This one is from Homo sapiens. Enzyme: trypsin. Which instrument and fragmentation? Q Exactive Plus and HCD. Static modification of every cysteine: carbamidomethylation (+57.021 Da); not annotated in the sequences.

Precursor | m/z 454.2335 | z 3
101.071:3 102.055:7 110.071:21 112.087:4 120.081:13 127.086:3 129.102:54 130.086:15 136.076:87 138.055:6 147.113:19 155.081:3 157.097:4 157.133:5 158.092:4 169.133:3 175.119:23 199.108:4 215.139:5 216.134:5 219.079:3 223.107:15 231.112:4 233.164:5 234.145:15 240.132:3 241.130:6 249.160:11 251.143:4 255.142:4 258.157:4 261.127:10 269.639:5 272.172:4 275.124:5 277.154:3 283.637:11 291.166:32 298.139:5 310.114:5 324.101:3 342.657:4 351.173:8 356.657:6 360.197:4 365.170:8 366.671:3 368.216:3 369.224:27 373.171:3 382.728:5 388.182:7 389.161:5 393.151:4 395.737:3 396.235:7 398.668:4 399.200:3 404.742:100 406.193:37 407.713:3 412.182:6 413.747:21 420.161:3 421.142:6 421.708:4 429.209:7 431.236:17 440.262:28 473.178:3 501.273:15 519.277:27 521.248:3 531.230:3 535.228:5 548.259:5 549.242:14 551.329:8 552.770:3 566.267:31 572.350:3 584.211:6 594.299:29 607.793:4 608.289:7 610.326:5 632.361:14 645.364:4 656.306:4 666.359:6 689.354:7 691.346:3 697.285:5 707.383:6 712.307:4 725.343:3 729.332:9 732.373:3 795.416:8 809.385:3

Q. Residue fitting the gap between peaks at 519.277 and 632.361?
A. The step is 113.084; leucine or isoleucine (L/I) has residue mass 113.084 and matches it.

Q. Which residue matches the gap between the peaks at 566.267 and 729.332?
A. The separation is 163.065, consistent with tyrosine (Y) at residue mass 163.063.

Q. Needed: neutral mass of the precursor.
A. Mass (neutral) 1359.679 Da, computed as (m/z − 1.00728) × 3.

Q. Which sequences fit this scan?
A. KQGDHYILN[Deamidated]GSK (confident)

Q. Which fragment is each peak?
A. {"147.113": "y(1)", "234.145": "y(2)", "291.166": "y(3)", "406.193": "y(4)", "519.277": "y(5)", "632.361": "y(6)", "552.770": "y(10)^2+", "429.209": "b(4)", "566.267": "b(5)", "283.637": "b(5)^2+", "729.332": "b(6)", "365.170": "b(6)^2+", "421.708": "b(7)^2+", "607.793": "b(11)^2+", "129.102": "y(1)-H2O", "130.086": "y(1)-NH3", "216.134": "y(2)-H2O", "388.182": "y(4)-H2O", "608.289": "y(11)-NH3^2+", "240.132": "b(2)-NH3", "120.081": "b(2)-H2O^2+", "412.182": "b(4)-NH3", "548.259": "b(5)-H2O", "549.242": "b(5)-NH3", "275.124": "b(5)-NH3^2+", "712.307": "b(6)-NH3", "356.657": "b(6)-NH3^2+", "249.160": "internal YI-CO", "277.154": "internal YI", "310.114": "internal GDH", "373.171": "internal LN[Deamidated]GS", "473.178": "internal GDHY", "101.071": "imm(Q)", "110.071": "imm(H)", "136.076": "imm(Y)"}

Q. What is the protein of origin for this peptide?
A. Isobutyryl-CoA dehydrogenase, mitochondrial (ACAD8, Q9UKU7), residues 178 to 189.

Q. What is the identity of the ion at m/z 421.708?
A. It is b(7)^2+ at m/z 421.708: the first 7 residues (KQGDHYI), charge 2+.

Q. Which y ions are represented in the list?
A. y1, y2, y3, y4, y5, y6 and y10.